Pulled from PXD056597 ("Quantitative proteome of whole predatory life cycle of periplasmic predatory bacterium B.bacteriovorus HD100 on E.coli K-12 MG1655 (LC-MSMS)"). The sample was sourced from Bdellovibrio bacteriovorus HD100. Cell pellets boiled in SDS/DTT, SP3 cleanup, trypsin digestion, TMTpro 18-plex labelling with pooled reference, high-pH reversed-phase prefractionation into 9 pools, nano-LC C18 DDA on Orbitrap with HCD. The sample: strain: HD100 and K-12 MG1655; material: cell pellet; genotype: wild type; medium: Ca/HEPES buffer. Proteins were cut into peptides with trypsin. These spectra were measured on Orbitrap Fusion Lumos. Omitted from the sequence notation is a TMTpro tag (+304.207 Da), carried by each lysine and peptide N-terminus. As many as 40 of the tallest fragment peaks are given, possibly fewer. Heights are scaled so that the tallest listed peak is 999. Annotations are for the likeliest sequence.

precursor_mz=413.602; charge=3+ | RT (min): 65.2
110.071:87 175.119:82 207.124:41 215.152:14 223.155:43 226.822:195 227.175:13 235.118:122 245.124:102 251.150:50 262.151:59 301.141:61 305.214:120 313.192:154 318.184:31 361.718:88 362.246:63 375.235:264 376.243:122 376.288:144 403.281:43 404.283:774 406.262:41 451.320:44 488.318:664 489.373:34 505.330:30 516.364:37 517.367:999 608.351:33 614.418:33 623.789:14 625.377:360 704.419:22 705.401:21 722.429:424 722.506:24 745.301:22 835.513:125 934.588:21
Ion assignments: 175.119 y1 +R; 262.151 y2 +S; 375.235 y3 +L; 488.318 y4 +L; 625.377 y5 +H; 313.192 y5(2+); 722.429 y6 +P; 361.718 y6(2+); 835.513 y7 +L; 404.283 b1 +V; 517.367 b2 +L; 614.418 b3 +P; 376.243 b4(2+) +H; 245.124 y2-NH3; 608.351 y5-NH3; 704.419 y6-H2O; 705.401 y6-NH3; 376.288 a1; 489.373 a2; 207.124 internal PH-CO; 223.155 internal HL-CO; 227.175 internal LL; 235.118 internal PH; 251.150 internal HL; 110.071 immonium H; 305.214 tag ion
Best candidate: VLPHLLSR - 99%
Chemical formula: C51[13C]7H100N14[15N]2O13
Theoretical neutral mass: 1237.7831 Da
Precursor neutral mass: 1237.784 Da